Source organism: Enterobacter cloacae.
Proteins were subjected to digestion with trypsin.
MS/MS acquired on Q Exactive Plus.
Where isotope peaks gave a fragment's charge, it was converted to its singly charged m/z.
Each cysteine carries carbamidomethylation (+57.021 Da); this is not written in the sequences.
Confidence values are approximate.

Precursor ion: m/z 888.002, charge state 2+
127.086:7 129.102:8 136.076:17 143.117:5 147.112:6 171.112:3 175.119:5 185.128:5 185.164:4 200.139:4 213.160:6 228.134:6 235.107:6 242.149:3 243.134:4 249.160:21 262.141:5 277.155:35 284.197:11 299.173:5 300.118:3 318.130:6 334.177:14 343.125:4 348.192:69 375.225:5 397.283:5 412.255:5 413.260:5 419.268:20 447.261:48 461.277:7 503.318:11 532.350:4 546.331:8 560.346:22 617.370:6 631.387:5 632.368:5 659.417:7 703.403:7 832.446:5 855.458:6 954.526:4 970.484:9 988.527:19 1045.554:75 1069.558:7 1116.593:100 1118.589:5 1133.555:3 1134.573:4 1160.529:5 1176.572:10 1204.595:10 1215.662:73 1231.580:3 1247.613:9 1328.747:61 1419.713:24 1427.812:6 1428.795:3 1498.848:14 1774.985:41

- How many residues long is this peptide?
  A total of 17 residues.

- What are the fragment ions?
  y1 +K 147.11 | y2 +D 262.14 | y3 +L 375.23 | y4 +K 503.32 | y5 +E 632.37 | y6 +A 703.40 | y7 +E 832.45 | y9 +GV 988.53 | y10 +G 1045.55 | y11 +A 1116.59 | y12 +V 1215.66 | y13 +L 1328.75 | y14 +V 1427.81 | y15 +A 1498.85 | b2 +IY 277.16 | b3 +A 348.19 | b4 +V 447.26 | b5 +L 560.35 | b6 +V 659.42 | y1-H2O 129.10 | a2 249.16 | a4 419.27 | a5 532.35 | p 1774.99 | int. AV-CO 143.12 | int. AV 171.11 | int. VL-CO 185.16 | int. VL 213.16 | int. VAG 228.13 | int. YA 235.11 | int. AVL 284.20 | int. YAV 334.18 | imm(Y) 136.08 | y14 isotope 1428.80

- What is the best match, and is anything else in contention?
  IYAVLVAGGVEAEKLDK [0.99]

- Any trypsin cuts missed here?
  No cut occurred after K14, so the count is 1.

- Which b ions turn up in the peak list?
  b2, b3, b4, b5 and b6.

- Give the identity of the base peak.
  m/z 1116.593 corresponds to y11, i.e. the last 11 residues (AGGVEAEKLDK), charge 1+.